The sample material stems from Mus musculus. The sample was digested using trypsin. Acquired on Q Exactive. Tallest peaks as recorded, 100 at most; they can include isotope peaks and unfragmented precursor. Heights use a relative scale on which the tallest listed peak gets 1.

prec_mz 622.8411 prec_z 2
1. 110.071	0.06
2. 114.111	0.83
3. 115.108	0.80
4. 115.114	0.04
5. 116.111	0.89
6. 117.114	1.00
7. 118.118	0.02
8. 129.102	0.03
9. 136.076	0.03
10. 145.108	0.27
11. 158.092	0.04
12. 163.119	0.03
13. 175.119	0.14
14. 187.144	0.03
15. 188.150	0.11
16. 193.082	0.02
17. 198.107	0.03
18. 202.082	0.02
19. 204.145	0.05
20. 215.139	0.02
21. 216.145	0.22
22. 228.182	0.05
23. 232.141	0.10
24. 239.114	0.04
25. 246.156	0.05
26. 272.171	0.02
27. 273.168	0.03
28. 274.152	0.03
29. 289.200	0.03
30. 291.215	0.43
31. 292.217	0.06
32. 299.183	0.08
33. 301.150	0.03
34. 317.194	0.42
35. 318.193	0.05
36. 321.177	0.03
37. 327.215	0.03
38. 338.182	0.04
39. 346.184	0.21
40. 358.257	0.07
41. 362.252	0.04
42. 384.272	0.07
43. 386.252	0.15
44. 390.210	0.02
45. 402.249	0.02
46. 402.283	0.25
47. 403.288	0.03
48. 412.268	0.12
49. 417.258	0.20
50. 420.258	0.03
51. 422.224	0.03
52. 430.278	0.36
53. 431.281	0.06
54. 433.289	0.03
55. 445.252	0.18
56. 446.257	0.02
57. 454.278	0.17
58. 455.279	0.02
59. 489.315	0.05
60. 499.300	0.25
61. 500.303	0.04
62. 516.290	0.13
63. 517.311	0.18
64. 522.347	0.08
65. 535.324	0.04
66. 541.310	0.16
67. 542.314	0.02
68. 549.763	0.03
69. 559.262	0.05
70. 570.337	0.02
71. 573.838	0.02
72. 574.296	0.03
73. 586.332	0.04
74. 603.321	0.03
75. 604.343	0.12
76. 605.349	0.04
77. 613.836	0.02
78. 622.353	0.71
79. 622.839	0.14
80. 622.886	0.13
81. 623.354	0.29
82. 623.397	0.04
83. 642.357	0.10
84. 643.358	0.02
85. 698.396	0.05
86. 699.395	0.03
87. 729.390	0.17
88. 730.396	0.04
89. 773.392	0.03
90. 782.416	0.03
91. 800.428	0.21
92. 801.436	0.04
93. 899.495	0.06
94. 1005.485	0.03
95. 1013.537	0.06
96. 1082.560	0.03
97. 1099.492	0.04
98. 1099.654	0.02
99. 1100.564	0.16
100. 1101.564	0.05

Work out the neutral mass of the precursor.
1243.668 Da; that is (m/z − 1.00728) times 2.

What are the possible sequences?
{"(+144.10)-SNVASTSYK(+144.10)": "99%"}

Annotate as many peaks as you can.
reporter ion 114.111, reporter ion 115.108, reporter ion 115.114, reporter ion 116.111, reporter ion 117.114, reporter ion 13C 118.118, Imm-Y 136.076, whole tag 145.108, a1 204.145, b1 232.141, y1 291.215, y1 13C 292.217, a2 318.193, b2 346.184, a3 417.258, b3 445.252, b3 13C 446.257, y2 454.278, y2 13C 455.279, b4 516.290, y3 541.310, y3 13C 542.314, b5 603.321, precursor-H2O++ 613.836, precursor++ 622.839, y4 642.357, y4 13C 643.358, y5 729.390, y5 13C 730.396, b7-H2O 773.392, y6-H2O 782.416, y6 800.428, y6 13C 801.436, y7 899.495, y8 1013.537

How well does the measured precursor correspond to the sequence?
Theoretical m/z = 622.8399, thus error = +2.0 ppm.